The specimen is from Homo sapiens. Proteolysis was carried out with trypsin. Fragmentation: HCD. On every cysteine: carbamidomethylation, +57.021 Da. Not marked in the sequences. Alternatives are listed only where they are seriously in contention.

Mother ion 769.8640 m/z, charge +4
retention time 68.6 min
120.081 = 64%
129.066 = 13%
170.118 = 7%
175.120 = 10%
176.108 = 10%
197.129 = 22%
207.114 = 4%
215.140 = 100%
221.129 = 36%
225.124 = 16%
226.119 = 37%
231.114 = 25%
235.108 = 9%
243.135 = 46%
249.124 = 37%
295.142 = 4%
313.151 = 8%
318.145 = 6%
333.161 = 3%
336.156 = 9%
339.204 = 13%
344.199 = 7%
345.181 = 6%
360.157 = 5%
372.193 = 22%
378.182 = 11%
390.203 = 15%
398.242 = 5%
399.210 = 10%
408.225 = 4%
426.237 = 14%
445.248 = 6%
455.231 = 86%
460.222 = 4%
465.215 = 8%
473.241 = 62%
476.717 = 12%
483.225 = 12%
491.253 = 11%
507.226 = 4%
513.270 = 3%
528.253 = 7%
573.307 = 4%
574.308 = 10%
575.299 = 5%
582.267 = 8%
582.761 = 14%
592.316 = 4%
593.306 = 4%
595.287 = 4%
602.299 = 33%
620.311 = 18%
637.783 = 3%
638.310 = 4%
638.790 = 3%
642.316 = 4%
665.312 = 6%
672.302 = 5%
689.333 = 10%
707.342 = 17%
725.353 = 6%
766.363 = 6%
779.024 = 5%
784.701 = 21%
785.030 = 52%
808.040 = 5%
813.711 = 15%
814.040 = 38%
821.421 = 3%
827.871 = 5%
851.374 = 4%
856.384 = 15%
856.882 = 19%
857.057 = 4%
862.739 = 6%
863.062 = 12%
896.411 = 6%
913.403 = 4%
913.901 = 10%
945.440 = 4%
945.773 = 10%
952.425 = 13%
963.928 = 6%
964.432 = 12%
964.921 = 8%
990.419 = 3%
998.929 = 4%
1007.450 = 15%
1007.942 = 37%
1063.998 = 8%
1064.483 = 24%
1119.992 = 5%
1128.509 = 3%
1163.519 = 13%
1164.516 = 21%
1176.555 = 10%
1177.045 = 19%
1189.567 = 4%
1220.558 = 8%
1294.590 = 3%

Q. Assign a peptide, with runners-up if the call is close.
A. EIFTFSPQISTNGPEHQPNGETHESHR - very strong

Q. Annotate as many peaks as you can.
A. 120.081 immonium F | 175.120 y1 | 207.114 FS-CO internal | 215.140 a2 | 221.129 FT-CO internal | 225.124 b2-H2O | 226.119 PQ internal | 231.114 FT-H2O internal | 235.108 FS internal | 243.135 b2 | 249.124 FT internal | 295.142 SPQ-H2O internal | 313.151 SPQ internal | 318.145 y8 3+ | 333.161 y5 2+ | 336.156 TFS internal | 339.204 PQI internal | 372.193 b3-H2O | 390.203 b3 | 399.210 y3 | 426.237 SPQI internal | 460.222 FSPQ internal | 473.241 b4-H2O | 476.717 y8 2+ | 483.225 FTFS internal | 491.253 b4 | 528.253 y4 | 582.267 y10 2+ | 620.311 b5-H2O | 637.783 y11-NH3 2+ | 638.310 b5 | 665.312 y5 | 707.342 b6-H2O | 725.353 b6 | 766.363 y6 | 784.701 y21 3+ | 785.030 y21 3+ isotope | 813.711 y22 3+ | 814.040 y22 3+ isotope | 827.871 y14 2+ | 856.384 y15 2+ | 856.882 y15 2+ isotope | 862.739 y23 3+ | 896.411 y24 3+ | 913.403 y16 2+ | 945.440 y25 3+ | 945.773 y25 3+ isotope | 952.425 y8 | 963.928 y17 2+ | 964.432 y17 2+ isotope | 998.929 y18-NH3 2+ | 1007.450 y18 2+ | 1063.998 y19 2+ | 1163.519 y10 | 1176.555 y21 2+

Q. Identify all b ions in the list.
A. b2, b3, b4, b5 and b6.

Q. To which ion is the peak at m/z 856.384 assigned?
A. The m/z 856.384 peak is y15 2+, meaning the last 15 residues (GPEHQPNGETHESHR), charge 2+.

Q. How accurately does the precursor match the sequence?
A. theoretical_mz=769.8590; error=+6.4 ppm.

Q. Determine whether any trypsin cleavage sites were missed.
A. Zero missed sites.